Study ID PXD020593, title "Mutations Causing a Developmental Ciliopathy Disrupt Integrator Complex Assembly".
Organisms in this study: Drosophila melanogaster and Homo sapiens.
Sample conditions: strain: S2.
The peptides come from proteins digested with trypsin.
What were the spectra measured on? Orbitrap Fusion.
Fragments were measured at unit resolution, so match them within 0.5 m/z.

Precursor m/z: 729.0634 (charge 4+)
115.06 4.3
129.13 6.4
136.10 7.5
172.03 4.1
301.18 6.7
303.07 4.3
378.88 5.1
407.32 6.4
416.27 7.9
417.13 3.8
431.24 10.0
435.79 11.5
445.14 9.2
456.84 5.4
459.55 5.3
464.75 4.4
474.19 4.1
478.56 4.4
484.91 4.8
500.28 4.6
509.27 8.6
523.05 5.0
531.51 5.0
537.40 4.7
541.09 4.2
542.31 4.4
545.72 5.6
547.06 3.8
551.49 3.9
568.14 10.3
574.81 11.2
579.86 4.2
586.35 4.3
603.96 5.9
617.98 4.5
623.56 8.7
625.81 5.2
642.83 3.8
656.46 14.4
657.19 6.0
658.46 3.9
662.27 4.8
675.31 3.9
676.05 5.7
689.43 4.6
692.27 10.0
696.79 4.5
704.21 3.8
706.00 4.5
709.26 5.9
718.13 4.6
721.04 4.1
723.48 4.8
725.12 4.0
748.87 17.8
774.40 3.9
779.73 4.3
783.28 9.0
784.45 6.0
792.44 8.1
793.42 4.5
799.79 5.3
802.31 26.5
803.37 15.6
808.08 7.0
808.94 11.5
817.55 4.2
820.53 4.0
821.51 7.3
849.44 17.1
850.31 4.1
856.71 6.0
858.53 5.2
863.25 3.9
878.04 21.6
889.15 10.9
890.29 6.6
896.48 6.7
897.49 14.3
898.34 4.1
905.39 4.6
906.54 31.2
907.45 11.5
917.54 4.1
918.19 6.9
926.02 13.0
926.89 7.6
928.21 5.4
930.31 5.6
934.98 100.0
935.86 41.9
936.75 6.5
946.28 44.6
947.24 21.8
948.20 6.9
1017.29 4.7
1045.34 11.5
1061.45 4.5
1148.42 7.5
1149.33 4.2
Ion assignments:
- 303.07: y2 +QR
- 431.24: y3 +Q
- 568.14: y4 +H
- 802.31: y6 +PH
- 930.31: y7 +Q
- 1061.45: y8 +M
- 1148.42: y9 +S
- 574.81: y9^2
- 692.27: y11^2 +AY
- 748.87: y12^2 +N
- 792.44: y13^2 +S
- 849.44: y15^2 +GG
- 878.04: y16^2 +G
- 906.54: y17^2 +G
- 934.98: y18^2 +G
- 623.56: y18^3
- 301.18: b2 +YH
- 547.06: b4 +DM
- 718.13: b7 +GGG
- 889.15: b10 +GGG
- 445.14: b10^2
- 946.28: b11 +G
- 1045.34: b12 +V
- 709.26: b18^2
- 897.49: y17-H2O^2
- 926.02: y18-H2O^2
- 928.21: b11-H2O
- 803.37: y6+i
- 890.29: b10+i
- 947.24: b11+i
- 1149.33: y9+i
Top candidate: YHDMGGGGGGGVGGGGGSNAYSMQPHHQQR
Chance of being right: 99%
Close rivals: none in contention
Molecular formula: C118H173N43O41S2 | Precursor mass error: +1.0 ppm | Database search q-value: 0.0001 | Precursor neutral mass: 2912.224 Da | Residues the ladder does not order: Y1-H2, D3-M4, A20-Y21, P25-H26, Q29-R30